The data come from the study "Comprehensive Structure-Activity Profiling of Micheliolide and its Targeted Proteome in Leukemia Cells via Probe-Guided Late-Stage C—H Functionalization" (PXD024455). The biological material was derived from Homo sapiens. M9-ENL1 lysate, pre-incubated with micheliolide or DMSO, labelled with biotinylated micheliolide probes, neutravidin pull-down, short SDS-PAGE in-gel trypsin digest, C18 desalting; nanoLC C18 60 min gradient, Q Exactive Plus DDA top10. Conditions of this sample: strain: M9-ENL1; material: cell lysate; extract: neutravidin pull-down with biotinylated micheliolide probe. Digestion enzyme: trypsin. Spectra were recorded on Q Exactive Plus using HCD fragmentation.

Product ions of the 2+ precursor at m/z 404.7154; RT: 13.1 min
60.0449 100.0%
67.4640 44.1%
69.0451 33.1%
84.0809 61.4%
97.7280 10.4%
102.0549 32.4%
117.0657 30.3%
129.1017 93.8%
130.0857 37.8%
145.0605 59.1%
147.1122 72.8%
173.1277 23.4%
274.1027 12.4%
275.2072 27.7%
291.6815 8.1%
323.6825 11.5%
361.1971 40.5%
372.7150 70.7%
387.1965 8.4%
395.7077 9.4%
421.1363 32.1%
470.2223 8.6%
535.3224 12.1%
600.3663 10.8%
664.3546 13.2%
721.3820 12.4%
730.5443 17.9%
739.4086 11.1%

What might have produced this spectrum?
SGEM[Oxidation]IKK
Certainty: firm, 99%

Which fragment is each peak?
m/z 60.0449: a1
m/z 84.0809: immonium K-17
m/z 102.0549: immonium E
m/z 117.0657: a2
m/z 129.1017: y1-18
m/z 130.0857: y1-17
m/z 145.0605: b2
m/z 147.1122: y1
m/z 274.1027: b3
m/z 275.2072: y2
m/z 323.6825: y5-18(2+)
m/z 361.1971: y6(2+)
m/z 372.7150: prec-64(2+)
m/z 395.7077: prec-18(2+)
m/z 421.1363: b4
m/z 470.2223: b5-64
m/z 535.3224: y4
m/z 600.3663: y5-64
m/z 721.3820: y6